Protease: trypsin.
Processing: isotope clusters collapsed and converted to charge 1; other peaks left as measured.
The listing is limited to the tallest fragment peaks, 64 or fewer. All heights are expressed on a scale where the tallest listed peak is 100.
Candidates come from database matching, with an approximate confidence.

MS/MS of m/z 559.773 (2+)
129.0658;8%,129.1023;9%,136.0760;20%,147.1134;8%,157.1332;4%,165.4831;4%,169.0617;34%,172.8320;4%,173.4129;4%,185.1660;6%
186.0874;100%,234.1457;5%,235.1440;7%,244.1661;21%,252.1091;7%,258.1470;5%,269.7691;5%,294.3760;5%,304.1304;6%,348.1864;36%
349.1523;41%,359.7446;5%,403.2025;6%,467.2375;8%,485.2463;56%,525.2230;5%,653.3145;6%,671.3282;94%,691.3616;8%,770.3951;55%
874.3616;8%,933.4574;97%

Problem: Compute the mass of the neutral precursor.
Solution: The m/z less the proton mass (1.00728), all multiplied by 2, is 1117.531 Da.

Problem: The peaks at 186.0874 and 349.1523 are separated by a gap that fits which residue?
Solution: That is a gap of 163.0649, so it matches tyrosine (Y) (residue mass 163.0633).

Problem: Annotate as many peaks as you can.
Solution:
ion	m/z
y1	147.11
y2	234.15
y3	348.19
y4	485.25
y5	671.33
y6	770.40
y7	933.46
y7²⁺	467.24
b2	186.09
b3	349.15
y1-H2O	129.10
y5-H2O	653.31
b2-NH3	169.06
int(HN)	252.11
int(WHNS)	525.22
immonium Y	136.08

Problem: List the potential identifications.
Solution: GQYVWHNSK
How sure: 0.99

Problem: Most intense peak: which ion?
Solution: It is b2 at m/z 186.0874: the first 2 residues (GQ), charge 1+.

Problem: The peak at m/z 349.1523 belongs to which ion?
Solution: The peak at m/z 349.1523 is the ion b3, which here means the first 3 residues (GQY), charge 1+.

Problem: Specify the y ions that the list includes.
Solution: y1, y2, y3, y4, y5, y6 and y7.